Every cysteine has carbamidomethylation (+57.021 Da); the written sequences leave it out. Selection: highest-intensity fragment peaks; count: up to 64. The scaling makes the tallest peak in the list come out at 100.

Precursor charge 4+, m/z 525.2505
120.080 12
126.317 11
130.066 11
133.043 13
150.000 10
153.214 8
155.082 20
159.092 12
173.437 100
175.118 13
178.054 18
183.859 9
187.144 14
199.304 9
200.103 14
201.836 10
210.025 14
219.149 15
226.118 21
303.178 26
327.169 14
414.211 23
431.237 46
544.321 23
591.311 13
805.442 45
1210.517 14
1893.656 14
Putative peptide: EACEEQHKLEWNLQQR [very likely, 90%]
Theoretical neutral mass: 2096.9698 Da
Share of listed intensity explained: 28%
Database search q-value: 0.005
From protein: Coiled-coil domain-containing protein 77 (Ccdc77, Q9CZH8)
Taxon: Mus musculus
Neutral mass: 2096.973 Da
Order not fixed by the main ion series: E1-N12
Fragment ions:
120.080 12 unassigned
126.317 11 unassigned
130.066 11 unassigned
133.043 13 C(cam) immonium
150.000 10 unassigned
153.214 8 unassigned
155.082 20 unassigned
159.092 12 W immonium
173.437 100 unassigned
175.118 13 y1
178.054 18 unassigned
183.859 9 unassigned
187.144 14 unassigned
199.304 9 unassigned
200.103 14 unassigned
201.836 10 unassigned
210.025 14 unassigned
219.149 15 unassigned
226.118 21 unassigned
303.178 26 y2
327.169 14 unassigned
414.211 23 y3-NH3
431.237 46 y3
544.321 23 y4
591.311 13 unassigned
805.442 45 unassigned
1210.517 14 unassigned
1893.656 14 unassigned

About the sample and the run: Taxonomy: Mus musculus. The sample: material: testis lysate; treatment: SLX/SLXL1 antibody immunoprecipitation. Protease: trypsin. Fragmentation method: HCD.